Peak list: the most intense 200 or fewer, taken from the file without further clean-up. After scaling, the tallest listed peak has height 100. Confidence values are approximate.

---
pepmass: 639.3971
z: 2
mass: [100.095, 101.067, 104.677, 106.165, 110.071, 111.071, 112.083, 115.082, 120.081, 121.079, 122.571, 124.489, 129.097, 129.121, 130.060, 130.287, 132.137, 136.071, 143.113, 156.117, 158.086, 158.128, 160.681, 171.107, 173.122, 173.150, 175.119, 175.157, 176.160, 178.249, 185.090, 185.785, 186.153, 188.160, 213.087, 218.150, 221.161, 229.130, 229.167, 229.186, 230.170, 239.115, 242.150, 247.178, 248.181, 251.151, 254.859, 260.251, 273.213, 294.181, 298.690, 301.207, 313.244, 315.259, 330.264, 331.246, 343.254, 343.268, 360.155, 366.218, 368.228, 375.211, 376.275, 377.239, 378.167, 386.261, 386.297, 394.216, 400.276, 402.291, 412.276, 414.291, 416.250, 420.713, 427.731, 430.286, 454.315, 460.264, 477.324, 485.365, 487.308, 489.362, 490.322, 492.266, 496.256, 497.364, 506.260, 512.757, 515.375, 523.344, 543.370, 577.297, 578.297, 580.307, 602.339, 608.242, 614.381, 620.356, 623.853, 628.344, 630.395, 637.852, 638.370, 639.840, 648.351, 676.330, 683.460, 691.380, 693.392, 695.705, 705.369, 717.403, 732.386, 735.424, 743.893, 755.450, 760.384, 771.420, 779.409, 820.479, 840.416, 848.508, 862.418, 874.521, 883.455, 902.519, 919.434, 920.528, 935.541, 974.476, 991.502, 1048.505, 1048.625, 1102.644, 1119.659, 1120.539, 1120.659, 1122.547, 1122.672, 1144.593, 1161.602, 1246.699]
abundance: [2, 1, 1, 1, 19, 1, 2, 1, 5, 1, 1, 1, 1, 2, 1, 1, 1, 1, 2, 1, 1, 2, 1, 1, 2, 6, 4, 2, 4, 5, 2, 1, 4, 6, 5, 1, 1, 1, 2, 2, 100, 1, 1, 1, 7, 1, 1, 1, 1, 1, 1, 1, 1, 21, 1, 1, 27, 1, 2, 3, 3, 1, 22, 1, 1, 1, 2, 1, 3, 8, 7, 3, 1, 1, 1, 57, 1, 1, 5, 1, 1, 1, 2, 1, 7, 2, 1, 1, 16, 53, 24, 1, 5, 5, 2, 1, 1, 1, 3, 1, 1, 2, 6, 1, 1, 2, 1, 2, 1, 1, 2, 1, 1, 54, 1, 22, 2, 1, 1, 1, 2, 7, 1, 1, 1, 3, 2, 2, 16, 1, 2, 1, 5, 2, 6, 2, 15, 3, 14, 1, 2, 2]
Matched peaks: 120.081 [F immonium] | 185.090 [internal-PD-28] | 213.087 [internal-PD] | 230.170 [cleaved tag] | 315.259 [a1] | 343.254 [b1] | 360.155 [internal-PDF] | 376.275 [y1] | 402.291 [a2] | 412.276 [b2-18] | 430.286 [b2] | 515.375 [a3] | 523.344 [y2] | 543.370 [b3] | 620.356 [y3-18] | 630.395 [prec-18^2+] | 735.424 [y4] | 755.450 [b5] | 848.508 [y5] | 874.521 [a6] | 902.519 [b6] | 935.541 [y6]
Top hit: [TMT6plex]-LSLPDFK[TMT6plex] (95%)
Mods: a TMT 6/10/11-plex tag on the N-terminus and a TMT 6/10/11-plex tag on K7; Monoisotopic mass: 1276.7797 Da; Precursor mass error: -0.0 ppm; Protein's organism: Homo sapiens; Precursor neutral mass: 1276.780 Da; Order taken from the database: P4-D5

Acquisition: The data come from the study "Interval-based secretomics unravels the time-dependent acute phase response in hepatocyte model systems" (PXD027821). Organism of origin: Homo sapiens. Experimental condition: material: secretome (cell culture supernatant). Protein cleavage by trypsin. Recorded on Q Exactive.